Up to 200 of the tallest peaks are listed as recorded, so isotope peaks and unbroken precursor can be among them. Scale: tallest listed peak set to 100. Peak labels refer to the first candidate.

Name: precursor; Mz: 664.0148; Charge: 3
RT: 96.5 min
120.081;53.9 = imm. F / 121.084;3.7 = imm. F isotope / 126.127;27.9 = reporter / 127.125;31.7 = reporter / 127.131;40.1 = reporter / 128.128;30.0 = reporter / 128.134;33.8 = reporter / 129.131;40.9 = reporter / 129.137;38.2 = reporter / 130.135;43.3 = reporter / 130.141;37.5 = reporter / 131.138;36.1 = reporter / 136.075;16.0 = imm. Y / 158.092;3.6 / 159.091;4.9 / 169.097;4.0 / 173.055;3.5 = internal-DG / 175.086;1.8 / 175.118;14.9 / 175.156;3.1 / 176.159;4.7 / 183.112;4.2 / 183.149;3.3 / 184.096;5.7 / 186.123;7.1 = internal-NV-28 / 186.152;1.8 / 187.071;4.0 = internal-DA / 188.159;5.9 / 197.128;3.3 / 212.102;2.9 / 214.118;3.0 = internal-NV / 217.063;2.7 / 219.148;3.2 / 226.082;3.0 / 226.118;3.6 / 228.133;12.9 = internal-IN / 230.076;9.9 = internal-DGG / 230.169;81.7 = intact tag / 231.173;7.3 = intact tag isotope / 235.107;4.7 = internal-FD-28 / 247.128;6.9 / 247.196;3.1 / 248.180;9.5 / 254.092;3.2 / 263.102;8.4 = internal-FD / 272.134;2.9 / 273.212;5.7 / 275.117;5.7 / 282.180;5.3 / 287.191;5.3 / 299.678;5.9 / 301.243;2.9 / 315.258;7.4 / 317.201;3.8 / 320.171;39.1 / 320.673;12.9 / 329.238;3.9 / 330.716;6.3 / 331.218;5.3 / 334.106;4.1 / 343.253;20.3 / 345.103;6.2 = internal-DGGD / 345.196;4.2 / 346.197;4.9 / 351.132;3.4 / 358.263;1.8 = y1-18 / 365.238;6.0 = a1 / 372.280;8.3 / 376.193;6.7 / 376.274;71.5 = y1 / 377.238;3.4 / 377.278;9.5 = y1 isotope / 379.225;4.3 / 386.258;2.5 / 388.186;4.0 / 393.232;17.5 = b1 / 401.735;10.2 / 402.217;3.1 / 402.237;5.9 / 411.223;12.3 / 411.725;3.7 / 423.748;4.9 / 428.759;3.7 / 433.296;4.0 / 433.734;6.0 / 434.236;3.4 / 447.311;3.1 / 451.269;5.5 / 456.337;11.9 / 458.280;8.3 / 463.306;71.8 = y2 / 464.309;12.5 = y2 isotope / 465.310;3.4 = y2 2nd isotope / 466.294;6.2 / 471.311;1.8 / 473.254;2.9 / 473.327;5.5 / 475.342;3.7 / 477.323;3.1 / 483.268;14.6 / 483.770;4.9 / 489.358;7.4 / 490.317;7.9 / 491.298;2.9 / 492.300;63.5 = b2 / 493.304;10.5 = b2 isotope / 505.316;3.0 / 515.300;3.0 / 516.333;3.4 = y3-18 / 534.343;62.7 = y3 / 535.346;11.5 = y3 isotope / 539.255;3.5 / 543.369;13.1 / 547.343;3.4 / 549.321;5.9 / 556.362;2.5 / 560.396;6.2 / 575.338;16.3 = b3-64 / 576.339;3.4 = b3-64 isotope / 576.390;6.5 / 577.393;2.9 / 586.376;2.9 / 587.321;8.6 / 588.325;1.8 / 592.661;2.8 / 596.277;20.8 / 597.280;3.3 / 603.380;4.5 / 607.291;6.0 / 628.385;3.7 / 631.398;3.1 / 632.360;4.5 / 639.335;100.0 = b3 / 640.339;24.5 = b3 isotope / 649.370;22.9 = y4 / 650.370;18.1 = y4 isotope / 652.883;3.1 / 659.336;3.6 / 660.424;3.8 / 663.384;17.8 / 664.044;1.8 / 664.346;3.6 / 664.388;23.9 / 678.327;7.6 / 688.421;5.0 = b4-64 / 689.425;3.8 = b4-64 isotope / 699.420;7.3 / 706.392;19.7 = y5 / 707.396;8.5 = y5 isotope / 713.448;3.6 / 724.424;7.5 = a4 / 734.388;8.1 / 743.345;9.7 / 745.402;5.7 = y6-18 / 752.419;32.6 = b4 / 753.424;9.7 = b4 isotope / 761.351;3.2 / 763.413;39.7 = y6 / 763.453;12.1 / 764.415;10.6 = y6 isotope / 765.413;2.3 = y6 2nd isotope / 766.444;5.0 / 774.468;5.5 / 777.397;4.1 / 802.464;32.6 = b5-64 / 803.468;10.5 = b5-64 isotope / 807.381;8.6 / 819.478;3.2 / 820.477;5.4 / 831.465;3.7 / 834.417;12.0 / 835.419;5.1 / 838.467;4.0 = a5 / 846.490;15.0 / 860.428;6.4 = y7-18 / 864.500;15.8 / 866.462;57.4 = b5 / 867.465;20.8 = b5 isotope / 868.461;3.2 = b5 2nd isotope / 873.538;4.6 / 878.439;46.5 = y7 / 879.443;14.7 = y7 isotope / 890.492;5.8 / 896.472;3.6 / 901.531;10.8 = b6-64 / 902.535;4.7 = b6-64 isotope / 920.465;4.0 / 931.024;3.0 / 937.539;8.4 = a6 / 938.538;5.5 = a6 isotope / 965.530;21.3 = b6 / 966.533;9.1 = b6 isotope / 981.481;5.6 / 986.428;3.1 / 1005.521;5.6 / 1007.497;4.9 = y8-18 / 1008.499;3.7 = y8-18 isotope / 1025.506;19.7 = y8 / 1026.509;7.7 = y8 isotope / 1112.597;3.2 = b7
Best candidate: [TMT6plex]-YVM[Oxidation]INVFDGGDASK[TMT6plex] (prob. 0.99)
Monoisotopic mass: 1989.0283 Da | Error: -2.9 ppm | Matched intensity: 67% | Bond coverage: 13 of 13 | Residues the ladder does not order: none

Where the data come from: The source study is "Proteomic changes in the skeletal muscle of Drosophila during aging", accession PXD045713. The sample material stems from Drosophila melanogaster. Recorded for this sample: run type: fraction series; strain: w1118; material: thorax (skeletal muscle), male; mixed conditions: age 1 week and 8 weeks; fraction: 5. Protein digestion was performed with trypsin. Tandem mass spectra were obtained on Orbitrap Fusion by means of HCD fragmentation.